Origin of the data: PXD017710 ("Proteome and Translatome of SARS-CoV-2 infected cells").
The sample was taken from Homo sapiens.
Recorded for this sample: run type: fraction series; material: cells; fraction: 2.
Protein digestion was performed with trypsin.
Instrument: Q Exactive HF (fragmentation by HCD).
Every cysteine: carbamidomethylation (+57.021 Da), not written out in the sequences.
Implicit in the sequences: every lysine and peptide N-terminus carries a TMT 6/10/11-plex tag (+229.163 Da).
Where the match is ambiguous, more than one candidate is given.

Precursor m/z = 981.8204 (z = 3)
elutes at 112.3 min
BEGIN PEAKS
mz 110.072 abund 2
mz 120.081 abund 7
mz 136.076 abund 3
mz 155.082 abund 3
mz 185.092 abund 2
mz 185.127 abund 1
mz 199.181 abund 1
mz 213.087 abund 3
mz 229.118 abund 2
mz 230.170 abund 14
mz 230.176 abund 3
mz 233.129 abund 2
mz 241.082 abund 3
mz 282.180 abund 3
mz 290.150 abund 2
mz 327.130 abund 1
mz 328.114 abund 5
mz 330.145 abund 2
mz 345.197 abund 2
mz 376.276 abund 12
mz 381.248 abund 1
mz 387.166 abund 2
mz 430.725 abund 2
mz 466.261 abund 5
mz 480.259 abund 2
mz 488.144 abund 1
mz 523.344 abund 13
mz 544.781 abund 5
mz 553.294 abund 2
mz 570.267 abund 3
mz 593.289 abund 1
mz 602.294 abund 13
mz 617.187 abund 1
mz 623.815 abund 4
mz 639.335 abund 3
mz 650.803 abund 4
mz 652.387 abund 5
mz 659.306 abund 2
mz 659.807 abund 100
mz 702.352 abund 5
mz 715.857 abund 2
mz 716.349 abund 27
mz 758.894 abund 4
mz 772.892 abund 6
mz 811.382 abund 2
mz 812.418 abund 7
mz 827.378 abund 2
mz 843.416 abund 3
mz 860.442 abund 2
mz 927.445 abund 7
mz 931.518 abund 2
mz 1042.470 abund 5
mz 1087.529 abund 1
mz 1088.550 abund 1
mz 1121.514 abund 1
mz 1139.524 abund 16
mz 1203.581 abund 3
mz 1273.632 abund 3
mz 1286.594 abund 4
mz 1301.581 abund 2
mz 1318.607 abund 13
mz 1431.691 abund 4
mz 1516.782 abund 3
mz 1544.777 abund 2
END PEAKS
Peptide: DRTSGNVEDDLIIFPDDCEFK [confident]
Modified residues: only the fixed ones
Monoisotopic mass: 2942.4373 Da
Share of listed intensity explained: 83%
Bond coverage: 16 of 20
Species: Homo sapiens
Assignments: 659.807 = b10^2; 716.349 = b11^2; 1139.524 = y7; 230.170 = tag ion; 602.294 = b9^2; 1318.607 = b10; 523.344 = y2; 376.276 = y1; 812.418 = y4; 927.445 = y5; 120.081 = imm F; 772.892 = b12^2; 652.387 = y3; 1042.470 = y6; 544.781 = b8^2; 328.114 = internal PDD; 1286.594 = y8; 1431.691 = b11; 650.803 = b10-18^2; 1203.581 = b9; 1516.782 = a12; 213.087 = internal PD; 843.416 = b6-17; 570.267 = y7^2; 345.197 = b1; 430.725 = b6^2; 1301.581 = b10-17; 185.092 = internal PD-28; 480.259 = b7^2; 1544.777 = b12; 860.442 = b6; 229.118 = internal VE; 488.144 = internal PDDC; 1088.550 = b8; 1121.514 = y7-18; 593.289 = b9-18^2; 617.187 = internal PDDCE